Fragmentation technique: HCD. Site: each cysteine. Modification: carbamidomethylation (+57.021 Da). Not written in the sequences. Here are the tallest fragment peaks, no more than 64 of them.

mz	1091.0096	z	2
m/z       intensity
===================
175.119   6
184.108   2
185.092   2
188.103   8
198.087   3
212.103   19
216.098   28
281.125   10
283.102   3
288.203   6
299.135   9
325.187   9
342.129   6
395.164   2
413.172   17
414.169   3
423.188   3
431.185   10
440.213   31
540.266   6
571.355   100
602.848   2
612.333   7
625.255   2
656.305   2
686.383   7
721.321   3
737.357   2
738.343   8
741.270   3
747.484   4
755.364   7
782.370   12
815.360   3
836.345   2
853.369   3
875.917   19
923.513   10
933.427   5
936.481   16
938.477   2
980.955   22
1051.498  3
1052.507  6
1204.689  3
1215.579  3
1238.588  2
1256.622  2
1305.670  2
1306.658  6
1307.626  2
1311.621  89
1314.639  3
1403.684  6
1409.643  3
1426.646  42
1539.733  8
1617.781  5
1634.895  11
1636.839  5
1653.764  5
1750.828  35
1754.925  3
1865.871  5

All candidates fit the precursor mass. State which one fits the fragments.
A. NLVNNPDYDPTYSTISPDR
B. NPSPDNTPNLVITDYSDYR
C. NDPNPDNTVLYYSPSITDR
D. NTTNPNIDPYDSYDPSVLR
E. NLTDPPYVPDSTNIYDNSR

(D)

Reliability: 0.99
Annotation: 571.355 -> y5 | 1311.621 -> y11 | 1426.646 -> y12 | 1750.828 -> y15 | 440.213 -> int. PNID | 216.098 -> b2 | 875.917 -> y15²⁺ | 212.103 -> int. NP | 936.481 -> y8 | 431.185 -> b4 | 325.187 -> int. PNI | 299.135 -> b3-H2O | 738.343 -> b7-NH3 | 1539.733 -> y13 | 188.103 -> a2 | 686.383 -> y6 | 755.364 -> b7 | 288.203 -> y2 | 175.119 -> y1 | 1653.764 -> y14 | 853.369 -> b8-NH3 | 1051.498 -> y9 | 198.087 -> b2-H2O | 741.270 -> int. PYDSYD | 625.255 -> b6-NH3 | 185.092 -> int. PS | 184.108 -> int. NP-CO | 737.357 -> b7-H2O